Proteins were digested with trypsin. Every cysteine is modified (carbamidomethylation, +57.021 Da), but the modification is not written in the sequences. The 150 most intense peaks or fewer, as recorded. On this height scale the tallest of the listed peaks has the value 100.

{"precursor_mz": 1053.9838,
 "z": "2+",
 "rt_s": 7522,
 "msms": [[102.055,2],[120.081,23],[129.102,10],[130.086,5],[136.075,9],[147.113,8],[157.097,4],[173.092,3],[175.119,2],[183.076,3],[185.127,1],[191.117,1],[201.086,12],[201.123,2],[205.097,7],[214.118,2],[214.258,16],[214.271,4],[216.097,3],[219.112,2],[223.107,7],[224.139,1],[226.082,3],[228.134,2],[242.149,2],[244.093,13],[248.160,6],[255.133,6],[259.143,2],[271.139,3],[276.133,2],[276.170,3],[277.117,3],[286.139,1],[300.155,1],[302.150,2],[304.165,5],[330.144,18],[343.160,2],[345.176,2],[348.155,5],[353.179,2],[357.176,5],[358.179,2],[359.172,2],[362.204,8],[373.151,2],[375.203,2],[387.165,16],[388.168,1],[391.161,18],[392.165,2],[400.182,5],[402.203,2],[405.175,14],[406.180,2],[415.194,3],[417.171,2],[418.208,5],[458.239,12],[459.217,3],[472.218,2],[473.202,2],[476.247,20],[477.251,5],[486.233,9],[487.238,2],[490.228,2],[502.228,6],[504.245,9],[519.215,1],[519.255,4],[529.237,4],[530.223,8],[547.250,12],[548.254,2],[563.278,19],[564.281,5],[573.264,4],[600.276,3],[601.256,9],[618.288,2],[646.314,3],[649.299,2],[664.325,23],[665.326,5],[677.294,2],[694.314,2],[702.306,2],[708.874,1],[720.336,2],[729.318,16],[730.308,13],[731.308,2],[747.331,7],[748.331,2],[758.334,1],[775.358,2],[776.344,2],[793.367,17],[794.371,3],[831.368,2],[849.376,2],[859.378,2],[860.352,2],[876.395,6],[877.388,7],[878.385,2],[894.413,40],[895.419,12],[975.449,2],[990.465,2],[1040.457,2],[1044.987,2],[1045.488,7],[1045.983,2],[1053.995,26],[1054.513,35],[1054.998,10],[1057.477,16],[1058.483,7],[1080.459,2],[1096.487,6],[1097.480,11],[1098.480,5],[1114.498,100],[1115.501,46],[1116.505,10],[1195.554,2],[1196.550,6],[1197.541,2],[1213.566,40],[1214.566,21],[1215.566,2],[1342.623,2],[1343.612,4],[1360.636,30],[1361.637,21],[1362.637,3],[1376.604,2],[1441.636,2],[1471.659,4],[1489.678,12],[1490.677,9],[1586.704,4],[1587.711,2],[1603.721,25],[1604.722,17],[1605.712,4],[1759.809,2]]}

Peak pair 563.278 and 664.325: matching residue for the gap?
With a residue mass of 101.048, threonine (T) matches the gap of 101.047.

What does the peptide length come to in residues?
The peptide has 19 residues.

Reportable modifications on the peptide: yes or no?
No modification to report.

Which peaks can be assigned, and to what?
a(1) 102.055 | immonium F 120.081 | y(1)-H2O 129.102 | y(1)-NH3 130.086 | immonium Y 136.075 | y(1) 147.113 | int(GV) 157.097 | a(2) 173.092 | b(2)-H2O 183.076 | int(AF-CO) 191.117 | b(2) 201.086 | int(FG) 205.097 | int(VN) 214.118 | int(NT) 216.097 | int(AF) 219.112 | int(NE-H2O) 226.082 | int(NE) 244.093 | y(2) 248.160 | int(GVN) 271.139 | int(AFG) 276.133 | int(EF) 277.117 | int(FGV) 304.165 | b(3)-H2O 330.144 | int(VNE) 343.160 | y(3)-NH3 345.176 | b(3) 348.155 | y(3) 362.204 | int(NEF-H2O) 373.151 | int(AFGV) 375.203 | b(4)-H2O 387.165 | b(4)-H2O 13C 388.168 | int(NEF) 391.161 | int(NEF) 13C 392.165 | int(GVNE) 400.182 | b(4) 405.175 | b(4) 13C 406.180 | int(TSNN) 417.171 | int(FGVN) 418.208 | y(4)-H2O 458.239 | y(4)-NH3 459.217 | y(4) 476.247 | y(4) 13C 477.251 | b(5)-H2O 486.233 | b(5)-H2O 13C 487.238 | int(VNEF) 490.228 | b(5) 504.245 | y(5) 563.278 | y(5) 13C 564.281 | b(6)-H2O 600.276 | b(6)-NH3 601.256 | b(6) 618.288 | y(6)-H2O 646.314 | y(6) 664.325 | y(6) 13C 665.326 | b(7)-H2O 729.318 | b(7)-NH3 730.308 | b(7)-NH3 13C 731.308 | b(7) 747.331 | b(7) 13C 748.331 | y(7)-H2O 775.358 | y(7)-NH3 776.344 | y(7) 793.367 | y(7) 13C 794.371 | b(8)-H2O 876.395 | b(9)-H2O 975.449 | y(9)-NH3 1040.457 | y(9) 1057.477 | y(9) 13C 1058.483 | y(10)-H2O 1096.487 | y(10)-NH3 1097.480 | y(10)-NH3 13C 1098.480 | y(10) 1114.498 | y(10) 13C 1115.501 | y(10) 13C2 1116.505 | y(11)-NH3 1196.550 | y(12)-H2O 1342.623 | y(12)-NH3 1343.612 | y(12) 1360.636 | y(12) 13C 1361.637 | y(12) 13C2 1362.637 | y(13)-H2O 1471.659 | y(13) 1489.678 | y(13) 13C 1490.677 | y(14)-NH3 1586.704 | y(14)-NH3 13C 1587.711 | y(14) 1603.721 | y(14) 13C 1604.722 | y(14) 13C2 1605.712 | y(16) 1759.809

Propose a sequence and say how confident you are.
EAFGVNEFVGYTETSNNTK
Conf.: high

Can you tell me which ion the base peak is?
Peak m/z 1114.498 -> y(10): the last 10 residues (GYTETSNNTK), charge 1+.

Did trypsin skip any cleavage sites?
Zero.